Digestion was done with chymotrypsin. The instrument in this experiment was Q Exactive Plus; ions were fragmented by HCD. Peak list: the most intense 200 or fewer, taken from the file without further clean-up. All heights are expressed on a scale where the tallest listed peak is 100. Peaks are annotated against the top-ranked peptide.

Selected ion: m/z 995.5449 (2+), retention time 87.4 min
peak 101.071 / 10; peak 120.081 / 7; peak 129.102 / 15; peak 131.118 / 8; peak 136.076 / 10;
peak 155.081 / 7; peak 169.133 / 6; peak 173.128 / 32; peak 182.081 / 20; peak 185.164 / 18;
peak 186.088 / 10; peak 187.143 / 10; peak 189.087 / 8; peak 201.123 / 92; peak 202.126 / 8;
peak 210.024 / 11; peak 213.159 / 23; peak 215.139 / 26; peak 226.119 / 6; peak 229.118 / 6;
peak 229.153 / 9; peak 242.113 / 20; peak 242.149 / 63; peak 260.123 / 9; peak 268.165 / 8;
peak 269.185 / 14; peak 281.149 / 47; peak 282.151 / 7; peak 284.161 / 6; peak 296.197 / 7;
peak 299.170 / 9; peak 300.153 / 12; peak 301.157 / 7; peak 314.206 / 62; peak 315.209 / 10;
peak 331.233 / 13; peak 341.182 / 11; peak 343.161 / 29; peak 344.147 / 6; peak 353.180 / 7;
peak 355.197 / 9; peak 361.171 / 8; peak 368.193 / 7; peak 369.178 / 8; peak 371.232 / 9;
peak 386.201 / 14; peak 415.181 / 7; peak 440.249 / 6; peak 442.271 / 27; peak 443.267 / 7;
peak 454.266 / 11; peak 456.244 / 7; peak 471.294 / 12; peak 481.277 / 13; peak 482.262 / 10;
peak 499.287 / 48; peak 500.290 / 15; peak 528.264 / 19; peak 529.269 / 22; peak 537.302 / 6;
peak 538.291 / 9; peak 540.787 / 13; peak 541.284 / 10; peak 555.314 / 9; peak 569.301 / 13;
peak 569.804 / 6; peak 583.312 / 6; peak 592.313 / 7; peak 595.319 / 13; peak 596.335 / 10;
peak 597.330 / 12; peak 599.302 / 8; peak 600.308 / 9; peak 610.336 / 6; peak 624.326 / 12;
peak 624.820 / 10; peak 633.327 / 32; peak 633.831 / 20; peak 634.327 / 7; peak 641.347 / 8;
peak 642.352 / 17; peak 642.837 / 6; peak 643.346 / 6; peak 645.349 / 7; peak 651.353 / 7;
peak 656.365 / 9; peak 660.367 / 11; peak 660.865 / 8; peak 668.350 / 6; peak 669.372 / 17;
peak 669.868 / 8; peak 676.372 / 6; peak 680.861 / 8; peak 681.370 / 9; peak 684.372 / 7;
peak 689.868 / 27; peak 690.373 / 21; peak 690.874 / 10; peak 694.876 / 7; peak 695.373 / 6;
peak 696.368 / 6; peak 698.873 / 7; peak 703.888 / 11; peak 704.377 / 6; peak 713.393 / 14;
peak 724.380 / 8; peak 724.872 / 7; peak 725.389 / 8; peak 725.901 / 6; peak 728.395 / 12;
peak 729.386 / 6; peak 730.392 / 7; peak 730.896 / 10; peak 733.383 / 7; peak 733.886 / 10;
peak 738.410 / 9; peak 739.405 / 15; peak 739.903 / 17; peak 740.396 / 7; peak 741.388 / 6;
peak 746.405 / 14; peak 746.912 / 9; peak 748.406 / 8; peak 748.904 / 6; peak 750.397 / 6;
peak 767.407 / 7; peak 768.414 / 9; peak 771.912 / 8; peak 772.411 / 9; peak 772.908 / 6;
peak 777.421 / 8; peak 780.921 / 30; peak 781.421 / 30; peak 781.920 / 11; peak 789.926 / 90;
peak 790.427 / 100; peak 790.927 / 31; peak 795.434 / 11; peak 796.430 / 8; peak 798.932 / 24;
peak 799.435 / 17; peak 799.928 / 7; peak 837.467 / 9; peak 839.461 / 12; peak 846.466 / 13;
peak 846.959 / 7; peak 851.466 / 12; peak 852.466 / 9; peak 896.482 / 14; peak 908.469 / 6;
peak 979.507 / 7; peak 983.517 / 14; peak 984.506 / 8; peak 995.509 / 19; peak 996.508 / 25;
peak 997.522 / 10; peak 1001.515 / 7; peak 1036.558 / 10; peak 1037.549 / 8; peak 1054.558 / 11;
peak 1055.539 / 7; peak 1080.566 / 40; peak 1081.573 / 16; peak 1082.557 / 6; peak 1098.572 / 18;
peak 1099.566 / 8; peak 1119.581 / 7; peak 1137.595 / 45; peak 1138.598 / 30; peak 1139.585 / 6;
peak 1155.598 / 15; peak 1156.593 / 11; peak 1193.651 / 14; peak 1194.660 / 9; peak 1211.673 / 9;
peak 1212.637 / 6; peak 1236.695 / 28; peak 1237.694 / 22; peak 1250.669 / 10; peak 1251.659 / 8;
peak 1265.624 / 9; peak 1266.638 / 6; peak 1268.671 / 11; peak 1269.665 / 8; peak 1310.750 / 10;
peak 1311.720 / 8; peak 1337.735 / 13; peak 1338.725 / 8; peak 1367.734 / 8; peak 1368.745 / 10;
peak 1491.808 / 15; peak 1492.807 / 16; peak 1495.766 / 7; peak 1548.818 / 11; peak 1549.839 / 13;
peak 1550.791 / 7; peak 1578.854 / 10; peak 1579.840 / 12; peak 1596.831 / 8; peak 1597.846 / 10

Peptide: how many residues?
20 amino acid residues.

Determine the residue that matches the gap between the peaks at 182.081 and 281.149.
The step is 99.068; valine (V) has residue mass 99.068 and matches it.

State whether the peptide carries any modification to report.
None.

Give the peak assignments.
182.081 = y1 +Y, 281.149 = y2 +V, 1491.808 = y15, 746.405 = y15^2+, 1548.818 = y16 +G, 201.123 = b2 +SL, 314.206 = b3 +I, 442.271 = b4 +Q, 499.287 = b5 +G, 596.335 = b6 +P, 851.466 = b9 +PGT, 908.469 = b10 +G, 1236.695 = b13 +KTV, 1337.735 = b14 +T, 669.372 = b14^2+, 748.406 = b16^2+ +SA, 1596.831 = b17 +T, 798.932 = b17^2+, 296.197 = b3-H2O, 481.277 = b5-H2O, 482.262 = b5-NH3, 676.372 = b7-NH3, 733.383 = b8-NH3, 610.336 = b13-NH3^2+, 660.367 = b14-H2O^2+, 703.888 = b15-H2O^2+, 704.377 = b15-NH3^2+, 739.405 = b16-H2O^2+, 739.903 = b16-NH3^2+, 1578.854 = b17-H2O, 1579.840 = b17-NH3, 789.926 = b17-H2O^2+, 790.427 = b17-NH3^2+, 846.466 = b18-H2O^2+, 896.482 = b19-NH3^2+, 173.128 = a2, 471.294 = a5, 155.081 = int(GP), 185.164 = int(IV-CO), 186.088 = int(QG), 187.143 = int(TI-CO), 189.087 = int(TS), 213.159 = int(IV), 215.139 = int(TI), 242.113 = int(TSA-H2O), 242.149 = int(IQ), 260.123 = int(TSA), 299.170 = int(IQG), 353.180 = int(PPGT), 361.171 = int(TSAT), 101.071 = Imm-Q, 136.076 = Imm-Y, 202.126 = b2 13C, 282.151 = y2 13C, 315.209 = b3 13C, 500.290 = b5 13C, 660.865 = b14-H2O^2+ 13C, 669.868 = b14^2+ 13C, 746.912 = y15^2+ 13C, 748.904 = b16^2+ 13C, 790.927 = b17-NH3^2+ 13C, 799.435 = b17^2+ 13C, 852.466 = b9 13C, 1237.694 = b13 13C, 1492.807 = y15 13C, 1597.846 = b17 13C

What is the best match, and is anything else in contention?
SLIQGPPGTGKTVTSATIVY
Match probability: 0.99

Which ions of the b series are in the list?
b2, b3, b4, b5, b6, b9, b10, b13, b14, b16 and b17.

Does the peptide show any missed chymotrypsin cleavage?
1, on the C-terminal side of L2.

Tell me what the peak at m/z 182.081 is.
m/z 182.081 is identified as y1, representing the last residue (Y), charge 1+.